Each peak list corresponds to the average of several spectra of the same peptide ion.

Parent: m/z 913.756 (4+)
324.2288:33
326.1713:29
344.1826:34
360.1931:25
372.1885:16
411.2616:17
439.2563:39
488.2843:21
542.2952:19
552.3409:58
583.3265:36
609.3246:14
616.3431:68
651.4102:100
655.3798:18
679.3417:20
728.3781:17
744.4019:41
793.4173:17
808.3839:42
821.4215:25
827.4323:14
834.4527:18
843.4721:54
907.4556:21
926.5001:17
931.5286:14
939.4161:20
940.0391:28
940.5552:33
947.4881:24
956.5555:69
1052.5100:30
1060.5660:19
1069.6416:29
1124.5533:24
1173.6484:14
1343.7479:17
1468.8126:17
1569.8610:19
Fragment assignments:
651.41 b6
956.56 y10
616.34 y7
552.34 b5
843.47 y9
744.40 y8
439.26 b4
940.56 y19 2+ M+1
324.23 int. PIL
326.17 b3
1069.64 y11
940.04 y19 2+
488.28 y5
542.30 y6-NH3
1569.86 y16
411.26 a4
1468.81 y15
931.53 y19-NH3 2+
Sequences that fit:
#1 IDPILVPDPAQVAEMLAPVLTGNDLILVQGAGNIGK (confidence 0.90)
Chemical formula: C164H275N41O50S | Matched intensity: 59% | Cleavages seen: 13 of 35 | Stretches of unproven order: I1-P3, P7-A17, P18-L20, G22-L25, G30-A31, G32-K36

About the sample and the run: The sample under study is from Escherichia coli. Fragmented using HCD.